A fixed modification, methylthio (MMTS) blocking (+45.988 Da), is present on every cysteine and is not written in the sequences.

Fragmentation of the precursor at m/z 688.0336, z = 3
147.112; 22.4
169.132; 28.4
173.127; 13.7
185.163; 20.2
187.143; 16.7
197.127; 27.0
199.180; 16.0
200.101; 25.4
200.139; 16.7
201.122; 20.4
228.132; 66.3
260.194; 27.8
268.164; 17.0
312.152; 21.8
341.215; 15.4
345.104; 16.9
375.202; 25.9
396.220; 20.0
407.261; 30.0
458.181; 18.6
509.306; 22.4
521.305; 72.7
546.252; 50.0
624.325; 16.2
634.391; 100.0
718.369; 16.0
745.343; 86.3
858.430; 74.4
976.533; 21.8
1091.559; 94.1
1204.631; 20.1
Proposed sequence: FSDPVAQLIDDNILNFLK
Confidence: 0.99
Modifications: none
Molecular formula: C95H148N22O29
Monoisotopic mass: 2061.0783 Da
Intensity explained: 89%
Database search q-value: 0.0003
Species: Saccharomyces cerevisiae
Measured neutral mass: 2061.079 Da
Peak labels:
147.112: y1+
169.132: int. PV-CO
197.127: int. PV
200.101: int. AQ
200.139: int. NI-CO
228.132: int. NI
260.194: y2+
268.164: int. PVA
312.152: int. DPV
341.215: int. NIL
345.104: int. DDN
375.202: int. LNF
396.220: int. PVAQ
407.261: y3+
458.181: int. IDDN
509.306: int. PVAQL
521.305: y4+
546.252: b5+
634.391: y5+
745.343: b7+
858.430: b8+
976.533: y8+
1091.559: y9+
1204.631: y10+

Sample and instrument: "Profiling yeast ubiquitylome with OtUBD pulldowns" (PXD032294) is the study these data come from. Source organism: Saccharomyces cerevisiae. Conditions of this sample: material: whole cell lysate, affinity pulldown eluate; medium: YPD; time: mid-exponential phase. Proteins were subjected to digestion with trypsin. MS/MS acquired on Q Exactive.